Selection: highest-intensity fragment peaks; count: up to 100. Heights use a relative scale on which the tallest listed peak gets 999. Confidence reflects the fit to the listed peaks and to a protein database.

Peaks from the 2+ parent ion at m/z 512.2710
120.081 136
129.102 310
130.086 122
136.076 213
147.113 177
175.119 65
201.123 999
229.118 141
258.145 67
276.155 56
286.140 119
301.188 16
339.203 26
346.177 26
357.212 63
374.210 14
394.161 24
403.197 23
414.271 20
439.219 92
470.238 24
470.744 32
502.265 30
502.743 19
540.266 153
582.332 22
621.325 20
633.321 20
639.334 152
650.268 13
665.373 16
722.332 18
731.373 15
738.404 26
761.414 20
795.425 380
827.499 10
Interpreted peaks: y1 +K (147.113); y2 +E (276.155); y3 +Y (439.219); y4 +T (540.266); y5 +V (639.334); y6 +V (738.404); y7 +G (795.425); b2 +DI (229.118); b3 +G (286.140); y1-H2O (129.102); y1-NH3 (130.086); y5-H2O (621.325); a2 (201.123); a3 (258.145); internal GVVT (357.212); internal TYE (394.161); imm. Y (136.076)
Call: DIGVVTYEK [confident, 99%]
Calculated mass: 1022.5284 Da; Error: -1.0 ppm; Matched intensity: 85%; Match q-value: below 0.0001; From protein: DNA helicase B (HELB, Q8NG08); Location: 340-348; Neutral mass: 1022.527 Da; Order not fixed by the main ion series: D1-I2

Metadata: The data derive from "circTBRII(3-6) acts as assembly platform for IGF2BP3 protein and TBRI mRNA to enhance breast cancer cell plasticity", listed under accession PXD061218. Taxonomy: Homo sapiens. Experimental condition: strain: MDA-MB-231; material: cell lysate; extract: RNA pull-down with biotinylated antisense probe, on-bead tryptic digest. The protein sample was treated with trypsin for digestion. Peptides were fragmented with HCD and the spectra were recorded on Orbitrap Exploris 480.